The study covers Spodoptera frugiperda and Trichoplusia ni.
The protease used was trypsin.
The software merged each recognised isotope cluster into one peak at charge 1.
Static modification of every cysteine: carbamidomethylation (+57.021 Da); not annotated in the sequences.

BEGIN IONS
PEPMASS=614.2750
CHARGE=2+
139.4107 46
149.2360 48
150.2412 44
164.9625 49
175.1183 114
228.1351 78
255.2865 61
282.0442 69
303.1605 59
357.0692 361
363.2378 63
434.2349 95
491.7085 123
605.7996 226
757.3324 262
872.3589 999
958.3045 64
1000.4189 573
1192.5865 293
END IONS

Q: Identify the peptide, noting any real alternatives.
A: AGVQDCYTSAR
Confidence in the match: 0.99

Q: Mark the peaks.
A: 175.1183 = y1, 228.1351 = b3, 434.2349 = y4, 491.7085 = y8-H2O++, 757.3324 = y6, 872.3589 = y7, 1000.4189 = y8

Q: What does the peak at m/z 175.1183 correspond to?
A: The identity of the m/z 175.1183 peak is y1: the last residue (R), charge 1+.

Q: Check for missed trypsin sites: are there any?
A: It has none.

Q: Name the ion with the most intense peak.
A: m/z 872.3589 represents y7, namely the last 7 residues (DCYTSAR), charge 1+.

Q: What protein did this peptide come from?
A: Small ribosomal subunit protein uS5 (LOC118263612, Q8I865, Spodoptera frugiperda), residues 207 to 217; the same sequence is also encoded elsewhere (other genes: 1).